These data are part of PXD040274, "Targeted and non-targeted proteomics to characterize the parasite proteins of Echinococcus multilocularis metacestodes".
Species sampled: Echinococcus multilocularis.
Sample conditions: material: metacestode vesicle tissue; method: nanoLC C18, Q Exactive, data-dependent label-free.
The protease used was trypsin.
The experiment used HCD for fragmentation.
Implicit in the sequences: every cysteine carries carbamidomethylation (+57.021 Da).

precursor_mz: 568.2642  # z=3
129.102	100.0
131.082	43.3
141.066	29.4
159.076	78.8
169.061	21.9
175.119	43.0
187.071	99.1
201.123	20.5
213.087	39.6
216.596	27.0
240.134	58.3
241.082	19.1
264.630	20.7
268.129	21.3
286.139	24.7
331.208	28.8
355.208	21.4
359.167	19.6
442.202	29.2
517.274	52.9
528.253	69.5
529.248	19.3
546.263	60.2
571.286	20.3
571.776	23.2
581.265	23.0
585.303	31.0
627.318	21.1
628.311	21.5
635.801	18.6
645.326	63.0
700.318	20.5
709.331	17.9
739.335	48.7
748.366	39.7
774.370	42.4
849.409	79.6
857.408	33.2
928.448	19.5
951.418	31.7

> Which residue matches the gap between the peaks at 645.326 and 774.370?
Between the peaks lies a gap of 129.044, matching glutamate (E), for which the residue mass is 129.043.

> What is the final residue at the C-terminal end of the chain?
Arginine, R.

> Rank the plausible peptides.
EGVEEQEKEQGEVGR
Reliability: 90%

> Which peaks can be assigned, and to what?
b2 at 187.071, a2 at 159.076, y6 at 645.326, y5 at 517.274, y1 at 175.119, y7 at 774.370, y3 at 331.208, b3 at 286.139, y10-NH3^2 at 571.776, b2-H2O at 169.061, b3-H2O at 268.129, y6-H2O at 627.318, y12-H2O^2 at 700.318, y10-H2O^2 at 571.286, y11-H2O^2 at 635.801, y12^2 at 709.331

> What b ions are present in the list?
b2 and b3.

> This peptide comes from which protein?
Peptidase s8 s53 subtilisin kexin sedolisin (EmuJ_000166800, A0A087W013), residues 190 to 204.